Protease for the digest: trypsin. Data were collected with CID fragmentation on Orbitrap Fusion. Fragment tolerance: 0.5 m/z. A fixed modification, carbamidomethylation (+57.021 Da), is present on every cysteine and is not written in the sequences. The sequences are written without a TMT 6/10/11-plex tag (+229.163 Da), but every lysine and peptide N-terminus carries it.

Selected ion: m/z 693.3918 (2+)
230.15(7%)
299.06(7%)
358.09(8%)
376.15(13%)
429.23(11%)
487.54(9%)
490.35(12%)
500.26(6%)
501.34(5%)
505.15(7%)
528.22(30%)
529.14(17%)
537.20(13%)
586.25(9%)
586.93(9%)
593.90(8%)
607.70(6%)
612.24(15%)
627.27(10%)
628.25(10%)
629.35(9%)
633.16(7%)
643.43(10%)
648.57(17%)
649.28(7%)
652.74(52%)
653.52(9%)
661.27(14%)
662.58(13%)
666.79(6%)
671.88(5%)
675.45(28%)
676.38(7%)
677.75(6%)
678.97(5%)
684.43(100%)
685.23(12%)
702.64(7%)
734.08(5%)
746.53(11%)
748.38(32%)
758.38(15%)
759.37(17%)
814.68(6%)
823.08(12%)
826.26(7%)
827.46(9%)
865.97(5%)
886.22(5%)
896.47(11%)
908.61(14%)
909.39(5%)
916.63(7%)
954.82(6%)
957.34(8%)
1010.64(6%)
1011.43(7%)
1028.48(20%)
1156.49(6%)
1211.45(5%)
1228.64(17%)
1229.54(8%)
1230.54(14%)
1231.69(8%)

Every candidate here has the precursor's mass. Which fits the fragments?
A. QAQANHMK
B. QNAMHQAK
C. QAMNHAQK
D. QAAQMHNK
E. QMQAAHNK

Candidate D: QAAQMHNK.

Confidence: confident, 99%
Ion assignments: {"y1": 376.15, "b2": 429.23, "y2": 490.35, "b3": 500.26, "y3": 627.27, "precursor-H2O++": 684.43, "y4": 758.38, "b5": 759.37, "b6": 896.47, "y6": 957.34, "y7-NH3": 1011.43, "y7": 1028.48}